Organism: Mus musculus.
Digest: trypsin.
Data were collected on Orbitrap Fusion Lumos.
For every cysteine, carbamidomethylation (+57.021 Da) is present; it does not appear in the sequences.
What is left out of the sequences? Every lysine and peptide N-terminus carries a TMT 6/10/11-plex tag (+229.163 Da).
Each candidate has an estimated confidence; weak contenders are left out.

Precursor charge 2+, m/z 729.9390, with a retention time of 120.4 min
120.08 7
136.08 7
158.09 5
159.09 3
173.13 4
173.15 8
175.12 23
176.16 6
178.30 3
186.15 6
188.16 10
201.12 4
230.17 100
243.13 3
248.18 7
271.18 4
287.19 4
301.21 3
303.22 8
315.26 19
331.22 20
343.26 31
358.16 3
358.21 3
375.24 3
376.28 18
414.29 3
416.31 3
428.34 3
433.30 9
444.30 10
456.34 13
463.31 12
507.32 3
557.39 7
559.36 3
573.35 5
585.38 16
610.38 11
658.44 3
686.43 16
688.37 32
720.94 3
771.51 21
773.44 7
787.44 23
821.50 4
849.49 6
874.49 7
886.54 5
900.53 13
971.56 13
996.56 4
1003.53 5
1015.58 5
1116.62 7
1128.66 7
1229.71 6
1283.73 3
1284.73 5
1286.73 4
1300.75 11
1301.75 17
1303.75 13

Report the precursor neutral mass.
Subtract 1.00728 from the m/z and multiply the result by 2: 1457.863 Da.

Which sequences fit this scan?
TLEDVLALSLR
Probability correct: 90%

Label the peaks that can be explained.
  175.12 y1
  375.24 y3
  559.36 y5
  771.51 y7
  886.54 y8
  1015.58 y9
  1128.66 y10
  331.22 b1
  444.30 b2
  573.35 b3
  688.37 b4
  787.44 b5
  900.53 b6
  971.56 b7
  158.09 y1-NH3
  271.18 y2-NH3
  358.21 y3-NH3
  303.22 a1
  416.31 a2
  720.94 p-H2O++
  358.16 int. LED
  230.17 intact tag
Probably mixed in: LIETYFSK/2 at m/z 729.94, with y1 376.28, b2 456.34, y2 463.31, b3 585.38, y3 610.38, b4 686.43, y4 773.44, b5 849.49, y5 874.49, b6 996.56, y6 1003.53, y7 1116.62